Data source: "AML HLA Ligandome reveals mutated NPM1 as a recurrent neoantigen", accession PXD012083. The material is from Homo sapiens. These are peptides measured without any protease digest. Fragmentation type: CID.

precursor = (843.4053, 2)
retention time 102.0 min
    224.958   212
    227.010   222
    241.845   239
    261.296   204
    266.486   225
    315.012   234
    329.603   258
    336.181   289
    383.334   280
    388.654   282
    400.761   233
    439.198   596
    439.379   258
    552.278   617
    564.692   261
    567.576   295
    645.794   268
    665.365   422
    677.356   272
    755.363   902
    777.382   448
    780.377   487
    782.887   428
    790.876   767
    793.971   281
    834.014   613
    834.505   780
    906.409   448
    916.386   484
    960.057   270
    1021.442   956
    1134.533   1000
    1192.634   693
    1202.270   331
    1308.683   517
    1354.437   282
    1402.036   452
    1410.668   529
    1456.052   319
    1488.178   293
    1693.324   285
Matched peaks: 439.198 is b3; 552.278 is b4; 665.365 is b5; 755.363 is b13²⁺; 790.876 is b14²⁺; 906.409 is y9; 1021.442 is y10; 1134.533 is y11; 1192.634 is b10; 1410.668 is y13
Assignment: FQYIIDNKGIDSDAS (confidence 0.99)
Matched intensity: 40% | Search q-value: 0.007 | Source protein: Cathepsin S (CTSS, P25774) | Precursor neutral mass: 1684.796 Da